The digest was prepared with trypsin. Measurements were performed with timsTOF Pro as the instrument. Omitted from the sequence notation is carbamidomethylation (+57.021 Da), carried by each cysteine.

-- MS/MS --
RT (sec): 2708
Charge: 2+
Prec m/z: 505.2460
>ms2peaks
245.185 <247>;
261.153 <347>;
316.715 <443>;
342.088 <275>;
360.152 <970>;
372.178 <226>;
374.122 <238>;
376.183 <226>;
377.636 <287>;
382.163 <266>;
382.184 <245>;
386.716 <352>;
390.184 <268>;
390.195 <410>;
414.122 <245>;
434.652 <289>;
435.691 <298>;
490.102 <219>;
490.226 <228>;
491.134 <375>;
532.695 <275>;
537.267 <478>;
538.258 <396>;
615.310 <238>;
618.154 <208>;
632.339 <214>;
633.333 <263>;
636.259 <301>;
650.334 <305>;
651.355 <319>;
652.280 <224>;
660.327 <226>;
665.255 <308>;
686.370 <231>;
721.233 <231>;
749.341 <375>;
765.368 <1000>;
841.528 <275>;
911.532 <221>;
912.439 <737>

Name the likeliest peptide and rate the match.
PFDLFENK (almost certain)

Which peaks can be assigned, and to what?
y6 at 765.37 | b3 at 360.15 | y7 at 912.44 | y4 at 537.27 | y3 at 390.20 | b6 at 749.34 | y2 at 261.15 | FDL internal at 376.18 | y5-H2O at 632.34

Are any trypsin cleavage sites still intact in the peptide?
Zero missed sites.

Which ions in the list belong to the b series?
b3 and b6.